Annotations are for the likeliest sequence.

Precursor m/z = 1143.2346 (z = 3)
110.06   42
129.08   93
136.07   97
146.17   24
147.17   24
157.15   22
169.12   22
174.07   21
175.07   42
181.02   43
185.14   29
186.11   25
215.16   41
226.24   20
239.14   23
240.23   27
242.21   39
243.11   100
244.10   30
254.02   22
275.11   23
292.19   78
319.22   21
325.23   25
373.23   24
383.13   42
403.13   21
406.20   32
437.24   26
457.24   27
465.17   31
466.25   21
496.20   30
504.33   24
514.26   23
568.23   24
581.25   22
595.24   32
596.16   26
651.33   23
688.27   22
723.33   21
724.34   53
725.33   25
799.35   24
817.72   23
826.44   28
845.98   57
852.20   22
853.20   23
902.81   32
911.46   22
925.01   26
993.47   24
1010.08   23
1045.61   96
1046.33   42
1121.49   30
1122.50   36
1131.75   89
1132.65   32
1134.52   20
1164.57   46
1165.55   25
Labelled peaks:
immonium Y	136.07
y1-H2O	157.15
y1	175.07
a2	215.16
b2	243.11
b3	406.20
y5	581.25
b5	724.34
b5+i	725.33
y15(2+)	817.72
y16(2+)	845.98
y17(2+)	902.81
a7	911.46
y9	993.47
y19(2+)	1010.08
y20(2+)	1045.61
y22(2+)	1131.75
y11	1164.57
y11+i	1165.55
Leading candidate: LEYQW(+3.99)TNNIGDANTIGTRPDNGLLSVGVSYR - 0.40

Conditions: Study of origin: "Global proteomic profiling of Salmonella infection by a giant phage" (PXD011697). The sample material stems from Salmonella phage SPN3US. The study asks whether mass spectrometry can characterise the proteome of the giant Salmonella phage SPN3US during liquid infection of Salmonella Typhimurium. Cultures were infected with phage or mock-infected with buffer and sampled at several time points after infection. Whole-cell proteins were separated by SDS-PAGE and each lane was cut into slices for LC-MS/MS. Proteins were proteolysed with trypsin. The instrument used was Orbitrap Fusion Lumos. Fragments were measured at unit resolution, so match them within 0.5 m/z.